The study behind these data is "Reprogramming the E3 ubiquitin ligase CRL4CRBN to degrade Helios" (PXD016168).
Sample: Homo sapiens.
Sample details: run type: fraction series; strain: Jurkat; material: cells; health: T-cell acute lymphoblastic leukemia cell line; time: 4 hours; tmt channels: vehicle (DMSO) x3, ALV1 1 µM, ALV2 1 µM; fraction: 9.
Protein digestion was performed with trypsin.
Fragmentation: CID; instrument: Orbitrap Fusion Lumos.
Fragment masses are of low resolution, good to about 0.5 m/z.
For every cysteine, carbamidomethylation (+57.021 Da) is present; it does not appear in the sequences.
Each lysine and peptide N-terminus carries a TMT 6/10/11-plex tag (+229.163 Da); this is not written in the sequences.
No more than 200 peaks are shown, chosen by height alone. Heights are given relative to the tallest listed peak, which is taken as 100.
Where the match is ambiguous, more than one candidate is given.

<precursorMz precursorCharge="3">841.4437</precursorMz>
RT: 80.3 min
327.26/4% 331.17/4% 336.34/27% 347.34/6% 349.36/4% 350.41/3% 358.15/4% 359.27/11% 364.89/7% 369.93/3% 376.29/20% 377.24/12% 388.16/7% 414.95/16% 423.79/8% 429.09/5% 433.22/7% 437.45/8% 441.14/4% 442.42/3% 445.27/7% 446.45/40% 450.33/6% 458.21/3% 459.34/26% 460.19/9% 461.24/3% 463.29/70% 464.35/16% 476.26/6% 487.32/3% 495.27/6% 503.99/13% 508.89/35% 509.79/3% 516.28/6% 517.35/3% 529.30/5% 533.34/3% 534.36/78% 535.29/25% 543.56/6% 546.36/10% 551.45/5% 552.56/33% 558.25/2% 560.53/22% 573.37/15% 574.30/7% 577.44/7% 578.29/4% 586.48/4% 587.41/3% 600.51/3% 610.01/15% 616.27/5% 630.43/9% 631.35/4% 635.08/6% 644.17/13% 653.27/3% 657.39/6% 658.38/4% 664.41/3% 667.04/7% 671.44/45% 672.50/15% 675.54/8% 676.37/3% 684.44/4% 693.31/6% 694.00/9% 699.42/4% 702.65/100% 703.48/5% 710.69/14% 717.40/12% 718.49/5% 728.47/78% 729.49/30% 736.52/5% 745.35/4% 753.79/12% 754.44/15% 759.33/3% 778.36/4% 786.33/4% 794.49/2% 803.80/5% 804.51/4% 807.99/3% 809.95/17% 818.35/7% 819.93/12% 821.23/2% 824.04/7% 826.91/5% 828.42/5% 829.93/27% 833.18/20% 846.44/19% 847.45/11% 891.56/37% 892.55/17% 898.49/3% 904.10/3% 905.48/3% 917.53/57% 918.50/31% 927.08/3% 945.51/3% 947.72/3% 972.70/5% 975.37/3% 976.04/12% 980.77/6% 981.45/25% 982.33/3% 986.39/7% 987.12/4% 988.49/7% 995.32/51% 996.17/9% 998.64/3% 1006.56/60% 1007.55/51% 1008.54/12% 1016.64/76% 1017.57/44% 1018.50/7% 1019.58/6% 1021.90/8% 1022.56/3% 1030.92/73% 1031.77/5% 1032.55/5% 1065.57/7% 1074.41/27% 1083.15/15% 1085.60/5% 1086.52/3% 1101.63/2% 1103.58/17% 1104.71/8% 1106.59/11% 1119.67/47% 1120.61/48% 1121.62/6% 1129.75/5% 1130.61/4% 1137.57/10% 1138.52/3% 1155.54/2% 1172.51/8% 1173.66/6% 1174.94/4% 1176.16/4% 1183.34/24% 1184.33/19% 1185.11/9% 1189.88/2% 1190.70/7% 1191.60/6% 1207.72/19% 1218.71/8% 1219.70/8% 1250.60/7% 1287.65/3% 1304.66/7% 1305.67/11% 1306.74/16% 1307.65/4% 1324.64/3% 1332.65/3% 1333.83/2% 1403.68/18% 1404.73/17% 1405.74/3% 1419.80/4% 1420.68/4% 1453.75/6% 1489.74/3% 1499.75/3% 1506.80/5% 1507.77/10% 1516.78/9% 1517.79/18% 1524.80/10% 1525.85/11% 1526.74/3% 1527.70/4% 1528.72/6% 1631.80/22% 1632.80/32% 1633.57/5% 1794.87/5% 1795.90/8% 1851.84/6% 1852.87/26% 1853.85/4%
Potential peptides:
  ETLGSEAVSSNVIDYGHASK (confidence 99%)
Error: +1.1 ppm
Matched intensity: 57%
Bond coverage: 18 of 19
From protein: Zinc finger protein 638 (ZNF638, Q14966)
Measured neutral mass: 2521.309 Da
What each peak is:
| m/z | ion |
|---|---|
| 336.34 | y4²⁺ |
| 359.27 | b1 |
| 376.29 | y1 |
| 423.79 | b6²⁺ |
| 446.45 | y6²⁺ |
| 463.29 | y2 |
| 464.35 | y2 isotope |
| 503.99 | y7²⁺ |
| 508.89 | b8²⁺ |
| 534.36 | y3 |
| 535.29 | y3 isotope |
| 552.56 | b9²⁺ |
| 560.53 | y8²⁺ |
| 573.37 | b3 |
| 574.30 | b3 isotope |
| 610.01 | y9²⁺ |
| 630.43 | b4 |
| 631.35 | b4 isotope |
| 671.44 | y4 |
| 672.50 | y4 isotope |
| 699.42 | b5-H2O |
| 702.65 | b12²⁺ |
| 710.69 | y11²⁺ |
| 717.40 | b5 |
| 718.49 | b5 isotope |
| 728.47 | y5 |
| 729.49 | y5 isotope |
| 753.79 | y12²⁺ |
| 829.93 | y14-H2O²⁺ |
| 846.44 | b6 |
| 847.45 | b6 isotope |
| 891.56 | y6 |
| 892.55 | y6 isotope |
| 917.53 | b7 |
| 918.50 | b7 isotope |
| 995.32 | b17²⁺ |
| 1006.56 | y7 |
| 1016.64 | b8 |
| 1017.57 | b8 isotope |
| 1030.92 | b18²⁺ |
| 1085.60 | b9-H2O |
| 1086.52 | b9-H2O isotope |
| 1101.63 | y8-H2O |
| 1103.58 | b9 |
| 1104.71 | b9 isotope |
| 1119.67 | y8 |
| 1190.70 | b10 |
| 1191.60 | b10 isotope |
| 1218.71 | y9 |
| 1304.66 | b11 |
| 1403.68 | b12 |
| 1404.73 | b12 isotope |
| 1419.80 | y11 |
| 1420.68 | y11 isotope |
| 1506.80 | y12 |
| 1516.78 | b13 |
| 1631.80 | b14 |
| 1794.87 | b15 |